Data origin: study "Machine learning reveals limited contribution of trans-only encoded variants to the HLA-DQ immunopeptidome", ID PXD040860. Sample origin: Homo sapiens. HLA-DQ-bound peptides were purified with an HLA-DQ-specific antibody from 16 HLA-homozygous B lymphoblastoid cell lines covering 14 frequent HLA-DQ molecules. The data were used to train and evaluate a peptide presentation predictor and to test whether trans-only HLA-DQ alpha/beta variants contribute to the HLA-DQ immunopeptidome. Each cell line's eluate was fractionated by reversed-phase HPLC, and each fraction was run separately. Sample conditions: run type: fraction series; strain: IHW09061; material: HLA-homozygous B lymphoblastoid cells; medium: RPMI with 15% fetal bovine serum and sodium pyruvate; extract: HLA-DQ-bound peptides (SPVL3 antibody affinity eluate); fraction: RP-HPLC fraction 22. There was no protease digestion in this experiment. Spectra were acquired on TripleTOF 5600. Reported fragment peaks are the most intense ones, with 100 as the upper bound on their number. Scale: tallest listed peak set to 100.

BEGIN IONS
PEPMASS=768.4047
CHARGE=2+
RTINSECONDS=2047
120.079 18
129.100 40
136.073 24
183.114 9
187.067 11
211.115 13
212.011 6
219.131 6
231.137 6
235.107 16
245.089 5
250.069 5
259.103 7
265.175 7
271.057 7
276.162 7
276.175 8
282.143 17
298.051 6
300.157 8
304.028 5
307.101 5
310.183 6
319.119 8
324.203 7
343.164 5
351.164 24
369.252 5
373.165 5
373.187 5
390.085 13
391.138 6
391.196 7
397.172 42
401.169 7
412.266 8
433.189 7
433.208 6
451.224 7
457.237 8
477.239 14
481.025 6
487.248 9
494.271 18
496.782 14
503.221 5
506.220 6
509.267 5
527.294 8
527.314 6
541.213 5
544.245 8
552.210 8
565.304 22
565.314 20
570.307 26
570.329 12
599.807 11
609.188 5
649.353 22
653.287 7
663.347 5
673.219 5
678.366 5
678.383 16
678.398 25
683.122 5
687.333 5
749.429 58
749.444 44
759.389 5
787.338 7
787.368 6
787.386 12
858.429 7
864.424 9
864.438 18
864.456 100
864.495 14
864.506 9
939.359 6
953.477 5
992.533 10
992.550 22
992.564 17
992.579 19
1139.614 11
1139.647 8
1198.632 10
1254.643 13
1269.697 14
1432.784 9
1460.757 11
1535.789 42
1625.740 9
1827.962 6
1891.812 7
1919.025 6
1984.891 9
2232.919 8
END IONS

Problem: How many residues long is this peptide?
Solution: It has 14 residues.

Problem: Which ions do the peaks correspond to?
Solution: 120.08: imm F, 136.07: imm Y, 183.11: a2, 211.12: b2, 276.18: int. FK, 282.14: b3, 300.16: int. DAL, 391.20: int. DFK, 397.17: b4, 412.27: int. ALAR, 433.21: int. VADF, 477.24: y4-NH3, 494.27: y4, 496.78: y9 2+, 506.22: int. DFKD, 544.25: b5, 565.31: y5, 570.31: y10 2+, 599.81: b11 2+, 649.35: b12 2+, 663.35: y12 2+, 678.40: y6, 749.43: y7, 759.39: p-H2O 2+, 787.37: b7, 858.43: b8, 864.46: y8, 953.48: b9-H2O, 992.55: y9, 1139.61: y10, 1198.63: b11, 1254.64: y11, 1460.76: b13, 1535.79: p

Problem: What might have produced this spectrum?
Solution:
- (-17.03)-QVADFKDALARVYG [99%]

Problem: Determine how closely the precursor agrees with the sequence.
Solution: Computed m/z 768.3963, giving +11.0 ppm error.

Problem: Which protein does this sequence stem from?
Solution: Ribonuclease T2 (RNASET2, O00584), residues 164 to 177.